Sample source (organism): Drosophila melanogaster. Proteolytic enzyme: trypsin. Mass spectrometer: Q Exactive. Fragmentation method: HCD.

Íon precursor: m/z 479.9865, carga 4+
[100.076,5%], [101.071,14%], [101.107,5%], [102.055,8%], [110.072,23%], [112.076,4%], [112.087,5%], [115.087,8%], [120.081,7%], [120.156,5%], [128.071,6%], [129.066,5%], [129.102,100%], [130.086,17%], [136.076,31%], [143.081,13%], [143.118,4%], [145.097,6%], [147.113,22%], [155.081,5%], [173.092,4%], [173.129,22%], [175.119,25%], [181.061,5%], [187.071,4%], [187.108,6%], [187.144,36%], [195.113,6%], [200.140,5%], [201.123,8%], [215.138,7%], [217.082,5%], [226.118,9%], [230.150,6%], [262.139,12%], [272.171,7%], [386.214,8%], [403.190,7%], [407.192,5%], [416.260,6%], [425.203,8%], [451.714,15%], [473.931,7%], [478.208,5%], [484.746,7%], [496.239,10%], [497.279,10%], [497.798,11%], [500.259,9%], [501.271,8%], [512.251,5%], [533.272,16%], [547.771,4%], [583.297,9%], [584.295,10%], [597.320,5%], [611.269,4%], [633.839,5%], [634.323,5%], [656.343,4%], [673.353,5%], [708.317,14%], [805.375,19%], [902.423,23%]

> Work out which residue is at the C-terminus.
Lysine (K)

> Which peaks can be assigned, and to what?
147.113,y(1)+ +K
262.139,y(2)+ +D
425.203,y(3)+ +Y
496.239,y(4)+ +A
611.269,y(5)+ +D
708.317,y(6)+ +P
805.375,y(7)+ +P
403.190,y(7)++
902.423,y(8)+ +P
451.714,y(8)++
201.123,b(2)+ +VT
129.102,y(1)-H2O+
130.086,y(1)-NH3+
407.192,y(3)-H2O+
547.771,b(10)-H2O++
173.129,a(2)+
101.071,imm. Q
101.107,imm. K
102.055,imm. E
136.076,imm. Y

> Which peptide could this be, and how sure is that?
* VTKDEQDAKPPPDAYDK, probability 0.99

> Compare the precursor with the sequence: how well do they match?
theoretical_mz=479.9864; error=+0.3 ppm.